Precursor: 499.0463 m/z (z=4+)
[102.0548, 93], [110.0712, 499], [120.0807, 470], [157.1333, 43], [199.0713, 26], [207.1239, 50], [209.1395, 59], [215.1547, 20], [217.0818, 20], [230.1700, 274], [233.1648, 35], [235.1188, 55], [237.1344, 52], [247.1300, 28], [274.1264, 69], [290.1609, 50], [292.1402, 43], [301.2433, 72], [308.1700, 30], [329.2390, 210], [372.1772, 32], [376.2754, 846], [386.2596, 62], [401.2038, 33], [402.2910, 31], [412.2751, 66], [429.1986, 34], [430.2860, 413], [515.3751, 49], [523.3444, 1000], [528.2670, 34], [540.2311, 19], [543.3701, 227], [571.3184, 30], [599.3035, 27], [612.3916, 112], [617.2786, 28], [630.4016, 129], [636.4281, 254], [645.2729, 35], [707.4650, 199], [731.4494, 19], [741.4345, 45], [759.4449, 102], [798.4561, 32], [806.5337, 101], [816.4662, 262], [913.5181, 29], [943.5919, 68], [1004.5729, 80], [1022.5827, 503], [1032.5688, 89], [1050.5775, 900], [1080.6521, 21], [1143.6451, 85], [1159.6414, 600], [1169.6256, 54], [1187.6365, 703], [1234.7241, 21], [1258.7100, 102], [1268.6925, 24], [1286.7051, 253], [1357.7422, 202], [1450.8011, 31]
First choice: (tmt)-VTLSEGPHHVALFK(tmt) - 0.99
Monoisotopic mass: 1992.1562 Da | Precursor mass error: -0.1 ppm | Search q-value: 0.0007 | Protein match: Dynamin-like GTPase OPA1, mitochondrial (OPA1, O60313) | Protein positions: 329-342 | Protein's organism: Homo sapiens | Neutral mass: 1992.156 Da | Order not shown by the fragments: none
Labelled peaks: 102.05 -> immonium E, 110.07 -> immonium H, 120.08 -> immonium F, 199.07 -> int SE-H2O, 207.12 -> int PH-CO, 209.14 -> int HV-CO, 217.08 -> int SE, 230.17 -> whole tag, 235.12 -> int PH, 237.13 -> int HV, 292.14 -> int GPH, 301.24 -> a1, 308.17 -> int HVA, 329.24 -> b1, 372.18 -> int PHH, 376.28 -> y1, 402.29 -> a2, 412.28 -> b2-H2O, 429.20 -> int GPHH, 430.29 -> b2, 515.38 -> a3, 523.34 -> y2, 543.37 -> b3, 612.39 -> b4-H2O, 630.40 -> b4, 636.43 -> y3, 707.47 -> y4, 731.45 -> a5, 741.43 -> b5-H2O, 759.44 -> b5, 798.46 -> b6-H2O, 806.53 -> y5, 816.47 -> b6, 913.52 -> b7, 943.59 -> y6, 1022.58 -> a8, 1032.57 -> b8-H2O, 1050.58 -> b8, 1080.65 -> y7, 1159.64 -> a9, 1169.63 -> b9-H2O, 1187.64 -> b9, 1234.72 -> y9, 1258.71 -> a10, 1268.69 -> b10-H2O, 1286.71 -> b10, 1357.74 -> b11, 1450.80 -> y11

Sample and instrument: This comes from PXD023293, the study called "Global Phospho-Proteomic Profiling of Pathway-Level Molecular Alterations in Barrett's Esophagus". The sample originates from Homo sapiens. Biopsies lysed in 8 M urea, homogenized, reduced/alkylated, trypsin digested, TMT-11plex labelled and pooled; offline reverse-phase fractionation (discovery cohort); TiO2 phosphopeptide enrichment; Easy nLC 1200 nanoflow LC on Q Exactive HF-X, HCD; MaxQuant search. Conditions of this sample: material: esophageal biopsy; multiplexed: Barrett's esophagus, paired adjacent normal and non-Barrett's control biopsies. Protease for the digest: trypsin. Mass spectrometer: Q Exactive HF-X. Multiply charged fragments may be listed at their singly charged m/z, since the data were charge-deconvoluted.